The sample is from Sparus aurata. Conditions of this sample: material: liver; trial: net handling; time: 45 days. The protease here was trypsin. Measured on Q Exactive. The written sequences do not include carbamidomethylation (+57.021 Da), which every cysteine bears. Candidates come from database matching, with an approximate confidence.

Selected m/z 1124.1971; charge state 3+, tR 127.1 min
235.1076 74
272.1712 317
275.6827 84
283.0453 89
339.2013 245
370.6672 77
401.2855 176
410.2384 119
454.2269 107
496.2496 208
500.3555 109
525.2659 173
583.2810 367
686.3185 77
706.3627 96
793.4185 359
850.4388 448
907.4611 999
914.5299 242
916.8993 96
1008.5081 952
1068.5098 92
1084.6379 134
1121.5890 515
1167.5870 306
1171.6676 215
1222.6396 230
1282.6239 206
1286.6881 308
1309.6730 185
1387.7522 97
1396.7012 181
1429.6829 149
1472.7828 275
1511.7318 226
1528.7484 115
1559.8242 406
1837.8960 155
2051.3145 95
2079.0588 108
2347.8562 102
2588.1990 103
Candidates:
1. GILNNGHSFQVDFVDDTDSSTLTGGPISGTYR: 99%
Monoisotopic mass: 3369.5749 Da
Precursor mass error: -1.6 ppm
Bond coverage: 17 of 31
From protein: Carbonic anhydrase (cahz, A0A671VMP8)
Residues: 58-89
Taxon: Sparus aurata
Fragment assignments:
235.1076: int SF
496.2496: y4
583.2810: y5
706.3627: b7
793.4185: y7
850.4388: y8
907.4611: y9
1008.5081: y10
1068.5098: b10
1121.5890: y11
1167.5870: b11
1222.6396: y12
1282.6239: b12
1309.6730: y13
1396.7012: y14
1429.6829: b13
1511.7318: y15
1528.7484: b14